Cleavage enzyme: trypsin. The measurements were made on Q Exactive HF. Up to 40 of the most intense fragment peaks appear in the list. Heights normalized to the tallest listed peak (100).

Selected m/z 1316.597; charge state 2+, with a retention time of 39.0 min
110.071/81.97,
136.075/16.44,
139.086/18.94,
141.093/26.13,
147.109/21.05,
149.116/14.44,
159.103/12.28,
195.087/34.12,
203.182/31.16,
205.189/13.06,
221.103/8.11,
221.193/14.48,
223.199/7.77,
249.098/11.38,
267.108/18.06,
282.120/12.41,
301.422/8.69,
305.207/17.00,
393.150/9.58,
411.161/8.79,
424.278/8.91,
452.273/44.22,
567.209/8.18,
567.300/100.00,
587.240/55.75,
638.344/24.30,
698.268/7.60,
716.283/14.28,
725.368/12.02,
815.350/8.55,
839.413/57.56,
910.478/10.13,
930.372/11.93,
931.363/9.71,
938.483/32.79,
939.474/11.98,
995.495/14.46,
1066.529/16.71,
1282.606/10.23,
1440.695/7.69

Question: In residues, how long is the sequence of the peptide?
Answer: The peptide is 23 residues long.

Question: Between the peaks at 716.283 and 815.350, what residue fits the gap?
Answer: Subtraction gives 99.067, which matches the residue mass of valine (V) (99.068).

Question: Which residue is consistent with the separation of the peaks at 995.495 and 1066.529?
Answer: A gap of 71.034 fits alanine (A), residue mass 71.037.

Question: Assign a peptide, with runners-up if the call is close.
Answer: (itraq8)-FDASNVGATDTGYVDVEHGSESA (prob. 99%)

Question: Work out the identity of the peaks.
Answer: Imm-H = 110.071, Imm-Y = 136.075, internal HG = 195.087, internal EH-H2O = 249.098, internal EH = 267.108, internal EHGS = 411.161, a1 = 424.278, b1 = 452.273, b2 = 567.300, y6 = 587.240, b3 = 638.344, y7-H2O = 698.268, y7 = 716.283, b4 = 725.368, y8 = 815.350, b5 = 839.413, y9 = 930.372, b6 = 938.483, b7 = 995.495, b8 = 1066.529, b10 = 1282.606, b12 = 1440.695